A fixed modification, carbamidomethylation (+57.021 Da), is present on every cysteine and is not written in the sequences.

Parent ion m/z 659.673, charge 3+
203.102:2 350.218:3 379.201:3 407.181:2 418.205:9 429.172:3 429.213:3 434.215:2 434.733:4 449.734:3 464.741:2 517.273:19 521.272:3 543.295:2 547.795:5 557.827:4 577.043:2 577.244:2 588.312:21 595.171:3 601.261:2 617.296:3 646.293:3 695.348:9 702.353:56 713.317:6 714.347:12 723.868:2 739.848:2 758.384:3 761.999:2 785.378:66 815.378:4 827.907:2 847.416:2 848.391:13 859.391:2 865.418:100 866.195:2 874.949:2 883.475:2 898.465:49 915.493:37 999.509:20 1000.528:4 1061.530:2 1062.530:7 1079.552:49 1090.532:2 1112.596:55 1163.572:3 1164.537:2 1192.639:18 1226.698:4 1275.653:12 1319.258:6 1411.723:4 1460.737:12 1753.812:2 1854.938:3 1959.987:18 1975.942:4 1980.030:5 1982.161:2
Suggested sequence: AERDELAIK(+86.04)YNAVNER
Certainty: 0.90
Close rivals: none
PTMs: hydroxyisobutyrylation on K9
Monoisotopic mass: 1975.9963 Da
Explained intensity: 73%
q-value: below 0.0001
Source protein: Rootletin (Crocc, Q8CJ40)
Organism: Mus musculus
Observed mass: 1975.997 Da
Matched peaks: y3 418.21, b8²⁺ 449.73, y4 517.27, b9-H2O²⁺ 547.80, y5 588.31, b5 601.26, b11²⁺ 695.35, y6 702.35, b6 714.35, b7 785.38, y7-H2O 847.42, y7-NH3 848.39, y7 865.42, b8 898.47, y8-H2O 1061.53, y8-NH3 1062.53, y8 1079.55, b9 1112.60, y9 1192.64, b10 1275.65, b12 1460.74

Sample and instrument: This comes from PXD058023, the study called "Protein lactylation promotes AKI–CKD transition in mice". Source organism: Mus musculus. Recorded for this sample: material: kidney. Enzyme: trypsin. The instrument in this experiment was timsTOF Pro. Multiply charged fragments may be listed at their singly charged m/z, since the data were charge-deconvoluted.